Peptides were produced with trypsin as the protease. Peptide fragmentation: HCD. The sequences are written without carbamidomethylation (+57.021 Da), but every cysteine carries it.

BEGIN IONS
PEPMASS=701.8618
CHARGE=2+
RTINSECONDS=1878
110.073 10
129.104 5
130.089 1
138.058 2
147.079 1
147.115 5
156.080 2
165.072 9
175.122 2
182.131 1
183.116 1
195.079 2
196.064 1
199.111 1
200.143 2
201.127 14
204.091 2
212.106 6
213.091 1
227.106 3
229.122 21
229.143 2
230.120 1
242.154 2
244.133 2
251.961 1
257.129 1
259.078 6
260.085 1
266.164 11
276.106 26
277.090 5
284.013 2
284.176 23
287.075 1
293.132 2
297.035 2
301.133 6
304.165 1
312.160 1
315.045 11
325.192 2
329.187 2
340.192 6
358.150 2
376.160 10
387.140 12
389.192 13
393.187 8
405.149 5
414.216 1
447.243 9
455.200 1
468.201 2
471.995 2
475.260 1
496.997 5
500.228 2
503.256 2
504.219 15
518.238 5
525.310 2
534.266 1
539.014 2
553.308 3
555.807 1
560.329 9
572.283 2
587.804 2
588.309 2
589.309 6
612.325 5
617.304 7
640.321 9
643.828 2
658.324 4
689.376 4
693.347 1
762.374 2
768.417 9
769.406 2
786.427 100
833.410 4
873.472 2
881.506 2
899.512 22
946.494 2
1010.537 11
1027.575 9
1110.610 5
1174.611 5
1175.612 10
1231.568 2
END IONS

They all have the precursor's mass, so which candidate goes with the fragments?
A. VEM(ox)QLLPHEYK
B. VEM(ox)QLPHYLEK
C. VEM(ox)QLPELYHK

Choice C (VEM(ox)QLPELYHK). b and y ions matched in the spectrum: 10 for A, 10 for B and 13 for C.

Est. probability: 99%
Peak assignments:
786.43,y6
276.11,int M(ox)Q
284.18,y2
899.51,y7
229.12,b2
504.22,b4
201.13,a2
389.19,int M(ox)QL
387.14,int EM(ox)Q-H2O
266.16,y2-H2O
1010.54,y8-NH3
110.07,imm H
376.16,b3
447.24,y3
768.42,y6-H2O
560.33,y4
1027.58,y8
640.32,int PELYH
617.30,b5
259.08,int EM(ox)-H2O
589.31,a5
340.19,int LPE
301.13,int YH
1110.61,y9-CH4SO
1174.61,y9
405.15,int EM(ox)Q
129.10,y1-H2O
277.09,int EM(ox)
518.24,int EM(ox)QL
147.12,y1
689.38,y5
227.11,int PE
553.31,b5-CH4SO
358.15,b3-H2O
503.26,int PELY
242.15,int QL
588.31,y9 2+ isotope
587.80,y9 2+
769.41,y6-NH3
881.51,y7-H2O
693.35,p-NH3 2+
312.16,b3-CH4SO
555.81,y9-CH4SO 2+
130.09,y1-NH3
199.11,int PE-CO